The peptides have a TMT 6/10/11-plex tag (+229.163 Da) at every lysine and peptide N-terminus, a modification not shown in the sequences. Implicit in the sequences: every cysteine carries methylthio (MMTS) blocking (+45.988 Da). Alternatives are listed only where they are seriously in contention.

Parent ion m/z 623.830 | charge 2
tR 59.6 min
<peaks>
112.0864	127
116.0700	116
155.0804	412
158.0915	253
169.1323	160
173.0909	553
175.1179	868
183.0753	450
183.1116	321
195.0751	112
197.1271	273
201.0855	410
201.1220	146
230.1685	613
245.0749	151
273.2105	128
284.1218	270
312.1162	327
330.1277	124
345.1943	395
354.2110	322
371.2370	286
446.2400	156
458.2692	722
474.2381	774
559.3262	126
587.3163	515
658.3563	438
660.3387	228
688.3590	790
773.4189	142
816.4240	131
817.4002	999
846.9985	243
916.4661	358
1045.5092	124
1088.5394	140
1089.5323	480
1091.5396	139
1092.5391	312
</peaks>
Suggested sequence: DELAGTQQR (high)
Chemical formula: C48[13C]4H88N15[15N]O19
Intensity explained: 35%
Cleavages seen: 6 of 8
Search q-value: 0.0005
Measured neutral mass: 1245.645 Da
Fragment annotation: 112.0864 (immonium R-NH3), 158.0915 (y1-NH3), 175.1179 (y1), 230.1685 (cleaved tag), 345.1943 (b1), 446.2400 (a2), 474.2381 (b2), 559.3262 (a3), 587.3163 (b3), 658.3563 (b4), 660.3387 (y6), 773.4189 (y7), 816.4240 (b6)

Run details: Organisms in this study: Mus musculus and Rattus norvegicus. Proteins digested with trypsin, TMT 10-plex labelled, pooled, high-pH RP fractionated; biotinylated (formerly S-nitrosated) peptides enriched by avidin affinity; nano-LC C18 on Orbitrap, data-dependent CID MS/MS. Digestion: trypsin. Run on Q Exactive HF.